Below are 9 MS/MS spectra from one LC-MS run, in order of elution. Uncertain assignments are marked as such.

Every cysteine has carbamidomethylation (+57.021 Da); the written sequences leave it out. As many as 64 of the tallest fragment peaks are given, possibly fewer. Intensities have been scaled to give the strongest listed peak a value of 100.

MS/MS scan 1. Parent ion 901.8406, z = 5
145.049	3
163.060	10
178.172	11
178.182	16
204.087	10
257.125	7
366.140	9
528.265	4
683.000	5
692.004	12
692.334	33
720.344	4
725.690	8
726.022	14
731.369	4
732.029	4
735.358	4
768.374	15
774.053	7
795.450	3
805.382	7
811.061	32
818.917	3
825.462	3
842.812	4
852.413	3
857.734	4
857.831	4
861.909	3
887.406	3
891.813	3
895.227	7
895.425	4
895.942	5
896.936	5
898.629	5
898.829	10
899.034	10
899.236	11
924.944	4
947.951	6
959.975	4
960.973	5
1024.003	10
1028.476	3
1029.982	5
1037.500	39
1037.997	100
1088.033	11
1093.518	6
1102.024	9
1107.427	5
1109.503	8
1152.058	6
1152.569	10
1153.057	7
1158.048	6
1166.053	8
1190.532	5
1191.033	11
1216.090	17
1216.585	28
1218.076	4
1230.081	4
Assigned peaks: [(924.944, "y14 2+"), (1037.500, "y16 2+"), (692.004, "y16 3+"), (1102.024, "y17 2+"), (1166.053, "y18 2+"), (1230.081, "y19 2+"), (895.942, "b14 2+"), (959.975, "b15 2+"), (1024.003, "b16 2+"), (683.000, "b16 3+"), (1088.033, "b17 2+"), (725.690, "b17 3+"), (1152.058, "b18 2+"), (768.374, "b18 3+"), (1216.585, "b19 2+"), (1093.518, "y17-NH3 2+"), (726.022, "b17 3+ iso1"), (1152.569, "b18 2+ iso1")]
Peptide: HHLLQQQQQQQHQQQQQQQ[Deamidated]PQQQQQQHQQQQQQQR
ID confidence: very low
Not ruled out: HHLLQQQQQQQHQQQQQQQPQ[Deamidated]QQQQQHQQQQQQQR [very low]
Same sequence; the site is what is uncertain.
Observed mass: 4504.167 Da

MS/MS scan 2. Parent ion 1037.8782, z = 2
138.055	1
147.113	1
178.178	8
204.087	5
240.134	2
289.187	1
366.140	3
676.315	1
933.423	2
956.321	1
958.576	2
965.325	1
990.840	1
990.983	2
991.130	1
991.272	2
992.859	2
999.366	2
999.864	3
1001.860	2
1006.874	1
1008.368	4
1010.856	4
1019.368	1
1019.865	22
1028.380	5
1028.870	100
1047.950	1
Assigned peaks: [(147.113, "y1"), (289.187, "y3"), (676.315, "y6"), (933.423, "y9"), (240.134, "b2-H2O"), (956.321, "b17-NH3 2+"), (1028.870, "precursor-H2O 2+")]
Peptide: EKEEGEEEEGAEEEEAAK plus an iron(III) ion in place of three protons (+52.911 Da), site not determined
ID confidence: low
Observed mass: 2073.742 Da

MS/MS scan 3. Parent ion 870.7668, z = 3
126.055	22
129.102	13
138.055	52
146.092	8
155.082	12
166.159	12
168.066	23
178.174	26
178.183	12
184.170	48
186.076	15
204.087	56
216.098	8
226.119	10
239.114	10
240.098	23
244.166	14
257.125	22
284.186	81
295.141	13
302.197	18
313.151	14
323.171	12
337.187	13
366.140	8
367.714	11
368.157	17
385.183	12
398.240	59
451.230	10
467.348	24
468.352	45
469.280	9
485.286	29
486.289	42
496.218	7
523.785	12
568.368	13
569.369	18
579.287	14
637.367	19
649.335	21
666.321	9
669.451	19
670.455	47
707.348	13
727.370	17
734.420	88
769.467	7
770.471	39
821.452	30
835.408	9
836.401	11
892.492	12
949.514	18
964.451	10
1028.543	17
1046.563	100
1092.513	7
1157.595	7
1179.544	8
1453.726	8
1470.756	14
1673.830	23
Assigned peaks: [(244.166, "y2"), (398.240, "y4"), (469.280, "y5"), (637.367, "y7"), (734.420, "y8"), (367.714, "y8 2+"), (821.452, "y9"), (892.492, "y10"), (949.514, "y11"), (1046.563, "y12"), (523.785, "y12 2+"), (216.098, "b3"), (313.151, "b4"), (666.321, "b7"), (1179.544, "b11"), (129.102, "y1-H2O"), (1157.595, "y13-NH3"), (295.141, "b4-H2O"), (226.119, "internal PGA"), (323.171, "internal PPQ"), (337.187, "internal PPAA"), (385.183, "internal QQQ"), (451.230, "internal PPQQ"), (579.287, "internal PPQQQ"), (707.348, "internal PPQQQQ")]
Peptide: GGTPPQQQQQ[Deamidated]QQQQPGASPPAAPGPK isolated at M+1
ID confidence: medium
Not ruled out: GGTPPQQQQQQQQ[Deamidated]QPGASPPAAPGPK isolated at M+1 [very low]
Observed mass: 2609.279 Da (M+1 peak)

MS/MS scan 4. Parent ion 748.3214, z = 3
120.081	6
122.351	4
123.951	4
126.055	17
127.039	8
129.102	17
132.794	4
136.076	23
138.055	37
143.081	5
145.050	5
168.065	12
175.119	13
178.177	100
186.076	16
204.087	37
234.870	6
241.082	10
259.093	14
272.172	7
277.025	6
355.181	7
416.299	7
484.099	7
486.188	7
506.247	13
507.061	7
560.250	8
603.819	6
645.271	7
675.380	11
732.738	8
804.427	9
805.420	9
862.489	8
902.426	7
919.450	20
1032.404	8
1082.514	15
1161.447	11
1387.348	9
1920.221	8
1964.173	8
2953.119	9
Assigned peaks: [(175.119, "y1"), (416.299, "y3"), (675.380, "y6"), (804.427, "y7"), (919.450, "y8"), (1082.514, "y9"), (645.271, "b5"), (1032.404, "b8"), (1161.447, "b9"), (902.426, "y8-NH3"), (136.076, "imm(Y)")]
Peptide: KEEEEEEEEYDEGSN[Deamidated]LKR
ID confidence: fairly high
Modifications: deamidation on N15
Explained intensity: 23%
Observed mass: 2241.942 Da

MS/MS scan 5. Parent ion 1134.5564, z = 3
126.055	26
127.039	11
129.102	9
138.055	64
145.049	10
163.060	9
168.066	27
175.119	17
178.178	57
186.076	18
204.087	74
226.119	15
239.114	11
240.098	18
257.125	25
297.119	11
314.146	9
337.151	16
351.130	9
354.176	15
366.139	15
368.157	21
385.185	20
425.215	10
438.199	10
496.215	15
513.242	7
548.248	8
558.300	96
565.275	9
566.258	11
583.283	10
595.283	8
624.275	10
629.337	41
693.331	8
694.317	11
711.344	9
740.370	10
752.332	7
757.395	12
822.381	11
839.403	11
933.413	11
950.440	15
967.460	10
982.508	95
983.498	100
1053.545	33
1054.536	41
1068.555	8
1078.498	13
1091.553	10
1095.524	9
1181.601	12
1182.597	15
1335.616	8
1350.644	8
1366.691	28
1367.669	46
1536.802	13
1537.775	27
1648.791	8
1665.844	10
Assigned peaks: [(175.119, "y1"), (558.300, "y5"), (629.337, "y6"), (757.395, "y7"), (983.498, "y9"), (1054.536, "y10"), (1182.597, "y11"), (1367.669, "y13"), (1537.775, "y15"), (1665.844, "y16"), (226.119, "b2"), (354.176, "b3"), (583.283, "b5"), (711.344, "b6"), (839.403, "b7"), (967.460, "b8"), (1095.524, "b9"), (740.370, "y7-NH3"), (1350.644, "y13-NH3"), (337.151, "b3-NH3"), (438.199, "b4-NH3"), (565.275, "b5-H2O"), (566.258, "b5-NH3"), (693.331, "b6-H2O"), (694.317, "b6-NH3"), (822.381, "b7-NH3"), (950.440, "b8-NH3"), (1078.498, "b9-NH3"), (257.125, "internal QQ"), (314.146, "internal QQG"), (385.185, "internal QQQ"), (425.215, "internal QQAP"), (513.242, "internal QQQQ")]
Peptide: QPQTQQQQQQQQQQQGLGQQAPQ[Deamidated]QAPSQAR isolated at M+1
ID confidence: medium
Observed mass: 3400.647 Da (M+1 peak)

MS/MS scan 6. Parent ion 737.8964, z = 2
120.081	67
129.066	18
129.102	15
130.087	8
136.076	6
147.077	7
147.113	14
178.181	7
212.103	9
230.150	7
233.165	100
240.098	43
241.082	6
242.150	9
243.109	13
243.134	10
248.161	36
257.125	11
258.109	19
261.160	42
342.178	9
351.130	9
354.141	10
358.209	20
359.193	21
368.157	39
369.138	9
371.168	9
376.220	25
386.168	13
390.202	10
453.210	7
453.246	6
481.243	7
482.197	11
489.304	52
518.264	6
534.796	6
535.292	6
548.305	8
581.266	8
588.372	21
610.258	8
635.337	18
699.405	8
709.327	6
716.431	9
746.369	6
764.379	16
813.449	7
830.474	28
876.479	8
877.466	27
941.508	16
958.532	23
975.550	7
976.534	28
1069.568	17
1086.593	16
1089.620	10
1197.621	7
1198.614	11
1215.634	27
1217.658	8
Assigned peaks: [(147.113, "y1"), (548.305, "y6"), (635.337, "y7"), (764.379, "y8"), (877.466, "y9"), (976.534, "y10"), (1089.620, "y11"), (258.109, "b2"), (386.168, "b3"), (129.102, "y1-H2O"), (130.087, "y1-NH3"), (746.369, "y8-H2O"), (240.098, "b2-H2O"), (241.082, "b2-NH3"), (368.157, "b3-H2O"), (369.138, "b3-NH3"), (481.243, "b4-H2O")]
Peptide: EQQIVIQ[Deamidated]SSGGLSK
ID confidence: high
Modifications: deamidation on Q7
Explained intensity: 27%
Observed mass: 1473.778 Da

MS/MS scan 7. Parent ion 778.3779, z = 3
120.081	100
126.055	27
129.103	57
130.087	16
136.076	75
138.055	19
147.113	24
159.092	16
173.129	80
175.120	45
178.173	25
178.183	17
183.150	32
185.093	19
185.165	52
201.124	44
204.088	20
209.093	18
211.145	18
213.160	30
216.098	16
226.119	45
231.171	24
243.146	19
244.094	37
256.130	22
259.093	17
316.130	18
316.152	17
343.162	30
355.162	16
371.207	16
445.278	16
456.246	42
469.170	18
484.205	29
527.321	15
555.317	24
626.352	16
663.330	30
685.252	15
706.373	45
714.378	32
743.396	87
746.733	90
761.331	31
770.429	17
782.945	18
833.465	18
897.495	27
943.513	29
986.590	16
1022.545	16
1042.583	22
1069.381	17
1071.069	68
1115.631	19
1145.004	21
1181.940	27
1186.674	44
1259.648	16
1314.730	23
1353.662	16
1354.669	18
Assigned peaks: [(231.171, "y2"), (213.160, "b2"), (456.246, "b4"), (555.317, "b5"), (626.352, "b6"), (185.165, "a2"), (527.321, "a5")]
Peptide: LVQDVANNTNEEAGDGTTTATVL
ID confidence: low
Observed mass: 2332.112 Da

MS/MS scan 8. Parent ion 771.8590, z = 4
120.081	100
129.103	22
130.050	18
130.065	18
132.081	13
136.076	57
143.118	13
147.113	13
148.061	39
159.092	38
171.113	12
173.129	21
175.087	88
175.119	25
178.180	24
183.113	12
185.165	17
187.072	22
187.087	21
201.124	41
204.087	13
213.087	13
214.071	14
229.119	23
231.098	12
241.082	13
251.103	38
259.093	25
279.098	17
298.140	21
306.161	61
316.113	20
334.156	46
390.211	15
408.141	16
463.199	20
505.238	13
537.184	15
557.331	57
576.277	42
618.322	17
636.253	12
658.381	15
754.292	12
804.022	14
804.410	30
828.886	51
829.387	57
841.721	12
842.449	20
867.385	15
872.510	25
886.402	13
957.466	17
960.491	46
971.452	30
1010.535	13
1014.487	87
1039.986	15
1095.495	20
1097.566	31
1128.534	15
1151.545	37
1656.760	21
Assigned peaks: [(175.119, "y1"), (957.466, "y8"), (1014.487, "y9"), (1151.545, "y10"), (576.277, "y10 2+"), (1656.760, "y15"), (828.886, "y15 2+"), (886.402, "y16 2+"), (971.452, "y18 2+"), (1039.986, "y19 2+"), (804.022, "y22 3+"), (841.721, "y23 3+"), (334.156, "b2"), (463.199, "b3"), (1095.495, "y20-H2O 2+"), (306.161, "a2"), (143.118, "internal GI-CO"), (171.113, "internal GI"), (173.129, "internal IS-CO"), (183.113, "internal IS-H2O"), (201.124, "internal IS"), (213.087, "internal DP"), (229.119, "internal EV"), (251.103, "internal SY"), (298.140, "internal SD[Dehydrated]L"), (120.081, "imm(F)"), (136.076, "imm(Y)"), (159.092, "imm(W)"), (829.387, "y15 2+ iso1")]
Peptide: FWEVISDEHGIDPTGSYHGDSD[Dehydrated]LQLER
ID confidence: low
Not ruled out: FWEVISDEHGIDPTGSYHGDS[Dehydrated]DLQLER [very low]; FWEVISDEHGIDPTGSYHGD[Dehydrated]SDLQLER [very low]
Same sequence; the site is what is uncertain.
Observed mass: 3083.407 Da

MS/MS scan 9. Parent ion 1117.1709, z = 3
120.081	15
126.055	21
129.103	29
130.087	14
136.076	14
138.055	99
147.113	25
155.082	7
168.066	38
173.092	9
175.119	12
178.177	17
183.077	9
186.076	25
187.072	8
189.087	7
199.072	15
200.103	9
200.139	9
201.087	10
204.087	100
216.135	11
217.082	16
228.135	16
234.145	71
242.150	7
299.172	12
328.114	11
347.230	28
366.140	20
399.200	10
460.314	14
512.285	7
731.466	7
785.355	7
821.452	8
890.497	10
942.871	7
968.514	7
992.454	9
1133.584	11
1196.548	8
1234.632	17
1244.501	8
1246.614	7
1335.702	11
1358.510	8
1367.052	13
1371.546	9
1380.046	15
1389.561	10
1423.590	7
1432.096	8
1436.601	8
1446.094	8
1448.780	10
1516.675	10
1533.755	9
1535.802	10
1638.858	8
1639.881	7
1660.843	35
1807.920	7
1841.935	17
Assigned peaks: [(147.113, "y1"), (234.145, "y2"), (347.230, "y3"), (460.314, "y4"), (731.466, "y7"), (1335.702, "y15"), (1448.780, "y16"), (1535.802, "y17"), (201.087, "b2"), (1244.501, "b24 2+"), (129.103, "y1-H2O"), (130.087, "y1-NH3"), (216.135, "y2-H2O"), (183.077, "b2-H2O"), (1380.046, "b27-H2O 2+"), (1436.601, "b28-H2O 2+"), (173.092, "a2"), (228.135, "internal LGG"), (299.172, "internal LQG"), (120.081, "imm(F)")]
Peptide: EAESCDCLQGFQLTHSLGGGTGSGMGTLLISK with a calcium ion in place of two protons (+37.947 Da); the site is not settled
ID confidence: very low
Not ruled out: EAESCDCLQGFQLTHSLGGGTGSGMGTLLLSK and a calcium ion in place of two protons (+37.947 Da), position not fixed by the fragments [very low]
Mass alone cannot separate the I and L versions.
Observed mass: 3348.491 Da

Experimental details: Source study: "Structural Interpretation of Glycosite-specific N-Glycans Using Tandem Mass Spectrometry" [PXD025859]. Conditions of this sample: organism: Mus musculus; material: brain; treatment: hexosaminidase. The proteins were cleaved with trypsin. Instrument used: Orbitrap Fusion Lumos. Fragmentation used: HCD.